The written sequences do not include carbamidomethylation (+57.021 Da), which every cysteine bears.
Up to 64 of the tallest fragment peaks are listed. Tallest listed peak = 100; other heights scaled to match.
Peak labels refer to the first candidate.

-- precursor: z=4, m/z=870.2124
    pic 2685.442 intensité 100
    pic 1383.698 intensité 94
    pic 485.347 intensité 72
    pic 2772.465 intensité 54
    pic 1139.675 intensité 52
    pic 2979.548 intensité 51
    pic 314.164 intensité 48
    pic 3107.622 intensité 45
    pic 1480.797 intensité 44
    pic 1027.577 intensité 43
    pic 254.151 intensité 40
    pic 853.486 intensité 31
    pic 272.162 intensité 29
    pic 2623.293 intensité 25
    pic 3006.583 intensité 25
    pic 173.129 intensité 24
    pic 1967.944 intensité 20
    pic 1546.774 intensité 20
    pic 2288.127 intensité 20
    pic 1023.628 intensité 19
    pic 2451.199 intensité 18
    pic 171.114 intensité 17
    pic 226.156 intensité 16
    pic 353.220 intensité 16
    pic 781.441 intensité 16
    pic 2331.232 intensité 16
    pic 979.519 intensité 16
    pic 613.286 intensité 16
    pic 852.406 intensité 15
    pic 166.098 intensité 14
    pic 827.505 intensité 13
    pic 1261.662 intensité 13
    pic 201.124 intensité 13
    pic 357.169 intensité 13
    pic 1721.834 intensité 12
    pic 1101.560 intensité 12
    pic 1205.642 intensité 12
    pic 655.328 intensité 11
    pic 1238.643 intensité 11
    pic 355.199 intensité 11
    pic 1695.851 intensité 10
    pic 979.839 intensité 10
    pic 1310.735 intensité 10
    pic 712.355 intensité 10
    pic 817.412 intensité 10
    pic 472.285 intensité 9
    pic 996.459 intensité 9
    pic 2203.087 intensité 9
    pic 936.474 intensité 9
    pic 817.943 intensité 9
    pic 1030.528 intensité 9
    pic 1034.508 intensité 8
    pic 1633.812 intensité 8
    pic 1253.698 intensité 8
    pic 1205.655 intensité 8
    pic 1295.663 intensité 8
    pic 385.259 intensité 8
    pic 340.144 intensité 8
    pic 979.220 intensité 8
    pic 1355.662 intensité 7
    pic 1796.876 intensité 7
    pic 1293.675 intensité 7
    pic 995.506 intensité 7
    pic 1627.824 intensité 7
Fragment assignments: 171.114: b2, 254.151: b3-H2O, 272.162: b3, 353.220: b4-H2O, 355.199: KPE internal, 485.347: y4, 1139.675: y10, 1480.797: y13, 2331.232: y20, 2685.442: y24, 2772.465: y25, 3006.583: y27, 3107.622: y28
Interpretation: GITVTAYSPLGSPDRPWAKPEDPSLLEDPKIK
Confidence: 90%
Calculated mass: 3476.8191 Da | Error: +0.4 ppm | Backbone bonds with an ion: 10 of 31 | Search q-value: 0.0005 | Measured neutral mass: 3476.820 Da | Stretches of unproven order: G1-I2, A6-Y7, P9-S12, P13-K19, P20-D22, P23-D28, P29-K32

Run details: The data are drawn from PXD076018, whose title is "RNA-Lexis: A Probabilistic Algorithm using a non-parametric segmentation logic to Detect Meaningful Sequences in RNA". Source species: Homo sapiens. Digestion: trypsin. Note that the instrument was Orbitrap Exploris 480. The peak lists were processed by MaxQuant, which moves fragments of known charge to their 1+ m/z.